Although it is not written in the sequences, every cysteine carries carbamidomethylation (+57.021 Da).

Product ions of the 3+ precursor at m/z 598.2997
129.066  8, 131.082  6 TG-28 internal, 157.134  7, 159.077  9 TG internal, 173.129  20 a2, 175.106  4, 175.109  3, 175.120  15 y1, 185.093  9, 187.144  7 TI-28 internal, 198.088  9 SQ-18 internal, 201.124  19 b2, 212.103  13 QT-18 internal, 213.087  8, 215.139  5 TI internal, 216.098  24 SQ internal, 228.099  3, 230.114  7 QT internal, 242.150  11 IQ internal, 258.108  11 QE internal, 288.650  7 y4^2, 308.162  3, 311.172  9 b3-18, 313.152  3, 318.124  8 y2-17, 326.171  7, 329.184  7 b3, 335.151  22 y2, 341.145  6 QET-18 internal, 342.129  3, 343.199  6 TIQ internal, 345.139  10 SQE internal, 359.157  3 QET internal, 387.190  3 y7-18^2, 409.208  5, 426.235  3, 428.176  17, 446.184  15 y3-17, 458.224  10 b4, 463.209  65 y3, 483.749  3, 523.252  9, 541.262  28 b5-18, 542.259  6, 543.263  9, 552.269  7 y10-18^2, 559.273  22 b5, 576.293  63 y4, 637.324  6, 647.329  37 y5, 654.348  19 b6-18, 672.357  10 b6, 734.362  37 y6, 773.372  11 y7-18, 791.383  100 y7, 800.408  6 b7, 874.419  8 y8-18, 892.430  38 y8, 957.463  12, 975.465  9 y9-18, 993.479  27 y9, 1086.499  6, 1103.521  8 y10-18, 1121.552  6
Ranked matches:
* LSQETIQTTGSAIQCR (almost certain)
Modifications: only the fixed ones | Calculated monoisotopic mass: 1791.8785 Da | Mass error: -0.7 ppm | Cleavages seen: 14 of 15 | Species: Caenorhabditis elegans

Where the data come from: Sample source (organism): Caenorhabditis elegans. The sample: material: whole animals, neuronal proteins labelled by TurboID; genotype: pan-neuronal pkc-1(A160E) gain of function; pan-neuronal TurboID; time: young adult; extract: streptavidin-enriched proteins, total peptides. Proteins were digested with trypsin. MS2 spectra: HCD, acquired on Q Exactive HF.